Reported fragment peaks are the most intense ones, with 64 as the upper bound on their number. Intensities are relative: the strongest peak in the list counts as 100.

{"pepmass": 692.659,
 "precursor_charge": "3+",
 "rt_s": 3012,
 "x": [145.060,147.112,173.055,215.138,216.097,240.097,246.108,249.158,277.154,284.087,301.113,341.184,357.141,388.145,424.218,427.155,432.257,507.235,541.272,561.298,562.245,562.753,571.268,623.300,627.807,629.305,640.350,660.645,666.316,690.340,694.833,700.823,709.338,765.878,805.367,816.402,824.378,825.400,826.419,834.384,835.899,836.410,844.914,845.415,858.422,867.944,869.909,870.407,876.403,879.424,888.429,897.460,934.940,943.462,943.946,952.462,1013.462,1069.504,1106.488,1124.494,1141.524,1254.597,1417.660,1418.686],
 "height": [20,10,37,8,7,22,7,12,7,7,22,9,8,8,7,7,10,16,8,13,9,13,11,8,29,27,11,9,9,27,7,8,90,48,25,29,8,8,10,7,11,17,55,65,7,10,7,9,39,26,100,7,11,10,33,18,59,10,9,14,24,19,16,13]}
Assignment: (carb)-EQSGTIYLQHADEEREK
Chance of being right: 0.99
Other candidates: none in contention
Mods: carbamylation on the N-terminus
Formula: C86H134N26O34
Calculated monoisotopic mass: 2074.9556 Da
Taxon: Homo sapiens
Ion assignments:
145.060	a1
147.112	y1
173.055	b1
215.138	internal TI
216.097	internal QS
246.108	internal SGT
249.158	internal IY-CO
277.154	internal IY
284.087	b2-NH3
301.113	b2
388.145	b3
427.155	b4-H2O
432.257	y3
507.235	y8(2+)
561.298	y4
562.753	y9-NH3(2+)
571.268	y9(2+)
627.807	y10(2+)
690.340	y5
700.823	y11-NH3(2+)
709.338	y11(2+)
765.878	y12(2+)
805.367	y6
816.402	y13(2+)
844.914	y14(2+)
845.415	y14(2+) 13C
876.403	y7
879.424	y15-H2O(2+)
888.429	y15(2+)
943.462	y16-H2O(2+)
943.946	y16-NH3(2+)
952.462	y16(2+)
1013.462	y8
1124.494	y9-NH3
1141.524	y9
1254.597	y10
1417.660	y11

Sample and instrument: The biological source of the sample is Homo sapiens. The sample: strain: NB4; material: cells; medium: RPMI-1640; method: label-free nanoLC-MS/MS, Q Exactive, Top10 HCD. Peptides were generated by digestion with trypsin. Fragmentation technique: HCD.